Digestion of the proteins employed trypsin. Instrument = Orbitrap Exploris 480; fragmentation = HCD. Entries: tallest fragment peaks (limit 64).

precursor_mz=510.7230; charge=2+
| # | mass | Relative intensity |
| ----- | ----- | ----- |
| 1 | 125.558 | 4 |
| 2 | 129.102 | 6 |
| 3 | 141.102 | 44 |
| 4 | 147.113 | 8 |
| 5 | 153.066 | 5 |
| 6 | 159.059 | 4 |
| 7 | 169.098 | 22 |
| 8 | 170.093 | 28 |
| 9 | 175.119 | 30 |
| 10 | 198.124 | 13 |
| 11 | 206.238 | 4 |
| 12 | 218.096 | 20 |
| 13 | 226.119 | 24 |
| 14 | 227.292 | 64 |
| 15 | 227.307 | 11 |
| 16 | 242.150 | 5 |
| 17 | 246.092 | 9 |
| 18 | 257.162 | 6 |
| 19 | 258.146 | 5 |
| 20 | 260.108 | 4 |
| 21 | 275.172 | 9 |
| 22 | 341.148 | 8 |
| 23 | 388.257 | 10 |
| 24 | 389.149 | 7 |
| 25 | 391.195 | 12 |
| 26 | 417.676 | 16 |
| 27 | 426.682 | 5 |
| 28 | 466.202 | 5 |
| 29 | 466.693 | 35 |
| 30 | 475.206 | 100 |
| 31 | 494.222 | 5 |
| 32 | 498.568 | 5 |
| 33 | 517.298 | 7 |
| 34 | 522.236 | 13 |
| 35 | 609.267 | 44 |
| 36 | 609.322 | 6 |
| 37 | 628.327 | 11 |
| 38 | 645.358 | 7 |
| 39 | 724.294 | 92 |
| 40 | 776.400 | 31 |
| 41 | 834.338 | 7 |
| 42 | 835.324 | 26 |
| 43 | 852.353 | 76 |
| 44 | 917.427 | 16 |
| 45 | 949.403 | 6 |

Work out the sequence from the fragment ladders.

The precursor sits at m/z 510.7230 with charge 2+, so the neutral mass is 1019.431 Da.

With water plus a proton (19.018) as the starting point, the y ladder from the C-terminus reads:
y1 175.119: +156.101 = R
y3 391.195: +216.076 = a gap that may be D + T, or E + S (this step gives no order)
y4 522.236: +131.041 = M
y5 609.267: +87.031 = S
y6 724.294: +115.027 = D
y7 852.353: +128.059 = Q
y8 949.403: +97.050 = P
Spacing between the final y ion and MH+: 71.04 = A

Sequence with mass gaps: APQDSM[216.076 Da]R.

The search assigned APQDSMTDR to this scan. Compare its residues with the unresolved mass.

Gap 216.076 -> TD (216.075)
Total: 1019.434 Da calculated, 1019.431 Da from the precursor.

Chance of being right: 99%
Assignments: 141.102 (a2), 169.098 (b2), 175.119 (y1), 198.124 (internal PQ-28), 226.119 (internal PQ), 341.148 (internal PQD), 391.195 (y3), 417.676 (y7-18^2), 426.682 (y7^2), 466.202 (y8-18^2), 466.693 (y8-17^2), 475.206 (y8^2), 522.236 (y4), 609.267 (y5), 724.294 (y6), 834.338 (y7-18), 835.324 (y7-17), 852.353 (y7), 949.403 (y8)